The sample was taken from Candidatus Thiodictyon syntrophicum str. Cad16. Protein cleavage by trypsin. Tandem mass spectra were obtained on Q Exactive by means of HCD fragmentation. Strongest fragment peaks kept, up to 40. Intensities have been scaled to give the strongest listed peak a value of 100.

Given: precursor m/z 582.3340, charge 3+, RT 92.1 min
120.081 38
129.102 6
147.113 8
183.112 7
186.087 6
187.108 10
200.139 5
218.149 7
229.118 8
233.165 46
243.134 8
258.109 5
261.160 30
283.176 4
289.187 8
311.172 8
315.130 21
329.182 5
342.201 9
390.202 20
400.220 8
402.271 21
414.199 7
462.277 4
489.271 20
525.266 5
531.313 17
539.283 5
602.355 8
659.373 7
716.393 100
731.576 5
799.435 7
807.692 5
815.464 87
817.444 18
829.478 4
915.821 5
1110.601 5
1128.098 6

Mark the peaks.
  716.393 b_6
  815.464 y_8
  233.165 a_2
  120.081 imm. F
  261.160 b_2
  402.271 y_4
  315.130 int(GQE)
  390.202 b_3
  489.271 b_4
  817.444 b_7
  531.313 y_5
  342.201 int(IEV)
  289.187 y_3
  243.134 int(IE)
  311.172 int(LNT-H2O)
  147.113 y_1
  602.355 b_5
  229.118 int(EV)
  218.149 y_2
  659.373 y_6
  414.199 int(VGQE)
  799.435 b_7-H2O
  129.102 y_1-H2O
  186.087 int(GQ)
  200.139 y_2-H2O
  258.109 int(QE)
  329.182 int(LNT)

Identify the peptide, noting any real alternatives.
FIEVLNTLVGQELAAK
Confidence: 99%